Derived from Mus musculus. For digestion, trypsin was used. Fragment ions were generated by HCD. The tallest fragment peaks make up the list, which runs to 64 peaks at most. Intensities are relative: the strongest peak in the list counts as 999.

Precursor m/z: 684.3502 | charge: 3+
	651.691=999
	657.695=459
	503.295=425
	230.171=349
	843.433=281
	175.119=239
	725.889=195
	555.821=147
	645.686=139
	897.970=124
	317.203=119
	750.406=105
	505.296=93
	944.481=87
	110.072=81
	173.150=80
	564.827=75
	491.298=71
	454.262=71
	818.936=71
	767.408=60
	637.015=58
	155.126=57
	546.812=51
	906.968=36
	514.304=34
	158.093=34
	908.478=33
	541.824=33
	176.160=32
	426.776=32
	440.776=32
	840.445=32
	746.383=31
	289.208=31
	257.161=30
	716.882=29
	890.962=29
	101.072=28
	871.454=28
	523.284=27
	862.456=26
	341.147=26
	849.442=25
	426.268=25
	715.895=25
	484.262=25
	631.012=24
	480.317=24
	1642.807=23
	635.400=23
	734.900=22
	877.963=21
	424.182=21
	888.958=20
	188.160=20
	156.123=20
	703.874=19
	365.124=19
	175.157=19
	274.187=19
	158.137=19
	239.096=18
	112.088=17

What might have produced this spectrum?
(tmt)-SHS(ph)K(tmt)ETPGADTQVR
P(correct): 99%
Other candidates: none found

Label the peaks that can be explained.
101.072 imm Q | 110.072 imm H | 112.088 imm R-NH3 | 158.093 y1-NH3 | 175.119 y1 | 230.171 intact tag | 257.161 y2-NH3 | 274.187 y2 | 289.208 a1 | 317.203 b1 | 341.147 int. PGAD | 426.268 a2 | 440.776 b4-H3PO4++ | 454.262 b2 | 503.295 y4 | 505.296 b5-H3PO4++ | 523.284 b3-H3PO4 | 555.821 b6-H3PO4++ | 651.691 precursor-H3PO4+++ | 715.895 y11++ | 725.889 b10-H3PO4++ | 746.383 y7 | 750.406 y12-H3PO4++ | 818.936 y13-H3PO4++ | 840.445 b12-H3PO4++ | 843.433 y8 | 944.481 y9